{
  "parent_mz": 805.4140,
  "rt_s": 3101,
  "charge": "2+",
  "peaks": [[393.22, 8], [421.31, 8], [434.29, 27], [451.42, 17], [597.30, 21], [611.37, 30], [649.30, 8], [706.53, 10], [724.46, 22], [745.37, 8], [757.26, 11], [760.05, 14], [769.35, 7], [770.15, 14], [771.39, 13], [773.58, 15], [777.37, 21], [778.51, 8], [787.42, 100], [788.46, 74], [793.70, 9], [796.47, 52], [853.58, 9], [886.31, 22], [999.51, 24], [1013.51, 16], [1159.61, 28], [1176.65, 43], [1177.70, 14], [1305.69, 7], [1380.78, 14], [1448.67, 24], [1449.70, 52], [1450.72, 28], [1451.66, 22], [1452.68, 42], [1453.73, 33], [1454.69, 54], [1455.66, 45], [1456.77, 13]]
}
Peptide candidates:
1. (tmtpro)-EYC(cam)ELC(cam)K(tmtpro) [99%]
Calculated monoisotopic mass: 1608.8137 Da | Precursor error: -0.2 ppm | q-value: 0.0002 | Protein: E3 ubiquitin-protein ligase MARCHF6 (MARCHF6, O60337) | Position in protein: 50-56 | Taxon: Homo sapiens | Stretches of unproven order: none
Fragment matches:
451.42,y1
611.37,y2
724.46,y3
853.58,y4
1013.51,y5
1176.65,y6
434.29,b1
597.30,b2
757.26,b3
886.31,b4
999.51,b5
706.53,y3-H2O
1159.61,b6 or y6-NH3
796.47,prec-H2O 2+
1177.70,y6 isotope

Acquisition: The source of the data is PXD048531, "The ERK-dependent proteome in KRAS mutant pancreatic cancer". The sample analysed here came from Homo sapiens. The sample: material: cultured cells; health: pancreatic ductal adenocarcinoma (KRAS mutant); extract: total peptides (global proteome); multiplexed conditions: SCH772984 1 uM vs vehicle (DMSO), 1 h and 24 h; fraction: 16. The enzyme used for digestion was trypsin. Setup: Orbitrap Fusion Lumos, CID. Expect fragment mass errors of up to 0.5 m/z.